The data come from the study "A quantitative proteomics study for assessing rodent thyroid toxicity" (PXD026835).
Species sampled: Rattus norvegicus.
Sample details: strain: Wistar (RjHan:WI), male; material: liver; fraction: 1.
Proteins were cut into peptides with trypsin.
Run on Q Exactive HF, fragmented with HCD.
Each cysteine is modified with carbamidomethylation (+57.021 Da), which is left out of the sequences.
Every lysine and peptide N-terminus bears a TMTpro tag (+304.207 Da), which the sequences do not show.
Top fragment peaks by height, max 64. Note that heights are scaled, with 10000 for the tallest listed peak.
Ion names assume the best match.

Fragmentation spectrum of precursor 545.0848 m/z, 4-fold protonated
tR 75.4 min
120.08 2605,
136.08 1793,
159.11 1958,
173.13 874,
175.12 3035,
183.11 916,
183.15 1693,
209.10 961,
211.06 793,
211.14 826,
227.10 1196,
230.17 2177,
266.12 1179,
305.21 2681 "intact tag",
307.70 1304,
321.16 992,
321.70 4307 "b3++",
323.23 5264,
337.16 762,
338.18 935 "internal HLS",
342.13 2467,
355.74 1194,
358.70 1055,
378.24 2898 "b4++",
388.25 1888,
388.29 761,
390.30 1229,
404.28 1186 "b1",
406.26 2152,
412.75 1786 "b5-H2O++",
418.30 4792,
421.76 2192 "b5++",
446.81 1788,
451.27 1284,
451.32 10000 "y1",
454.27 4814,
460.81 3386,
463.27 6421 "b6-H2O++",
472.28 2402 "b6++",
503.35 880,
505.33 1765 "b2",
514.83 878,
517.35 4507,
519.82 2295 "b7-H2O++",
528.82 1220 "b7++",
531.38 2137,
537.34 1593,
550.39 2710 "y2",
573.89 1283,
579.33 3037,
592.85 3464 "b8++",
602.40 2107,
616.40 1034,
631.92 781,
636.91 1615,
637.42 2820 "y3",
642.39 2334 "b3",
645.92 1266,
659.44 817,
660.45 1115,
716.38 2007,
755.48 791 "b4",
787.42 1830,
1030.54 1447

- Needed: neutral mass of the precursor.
  From (m/z − 1.00728) × 4 we get 2176.310 Da.

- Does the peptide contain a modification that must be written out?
  The answer is no.

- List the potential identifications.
  1. VTHLSTLQVGSLSVK | 99%